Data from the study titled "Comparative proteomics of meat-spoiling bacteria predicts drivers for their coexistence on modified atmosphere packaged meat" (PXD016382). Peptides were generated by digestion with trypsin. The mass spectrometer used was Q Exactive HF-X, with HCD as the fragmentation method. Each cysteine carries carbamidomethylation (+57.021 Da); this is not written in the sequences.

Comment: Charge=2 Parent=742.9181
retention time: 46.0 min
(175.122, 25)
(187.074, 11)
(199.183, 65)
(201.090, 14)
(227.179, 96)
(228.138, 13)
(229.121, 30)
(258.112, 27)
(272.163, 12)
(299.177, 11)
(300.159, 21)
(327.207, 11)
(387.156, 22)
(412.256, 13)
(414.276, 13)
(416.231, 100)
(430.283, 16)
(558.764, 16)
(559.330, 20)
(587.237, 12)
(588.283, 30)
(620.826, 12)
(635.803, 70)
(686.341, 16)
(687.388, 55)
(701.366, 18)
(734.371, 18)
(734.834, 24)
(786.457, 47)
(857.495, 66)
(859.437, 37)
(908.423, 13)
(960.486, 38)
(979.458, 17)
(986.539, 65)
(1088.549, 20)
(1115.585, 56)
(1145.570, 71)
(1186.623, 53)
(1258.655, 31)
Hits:
1. ILIGGATGTIGDPSGR 99%
PTMs: none
Molecular formula: C63H109N19O22
Monoisotopic mass: 1483.7995 Da
Precursor mass error: +14.9 ppm
Backbone bonds with an ion: 9 of 15
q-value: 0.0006
Neutral mass: 1483.822 Da
Ion assignments: y(1) at 175.122, a(2) at 199.183, b(2) at 227.179, internal-IGG at 228.138, internal-GTI at 272.163, internal-IGGA at 299.177, y(4) at 416.231, y(6) at 588.283, y(14)-H2O++ at 620.826, y(7) at 701.366, y(9) at 859.437, y(10) at 960.486, y(12) at 1088.549, y(13) at 1145.570, y(14) at 1258.655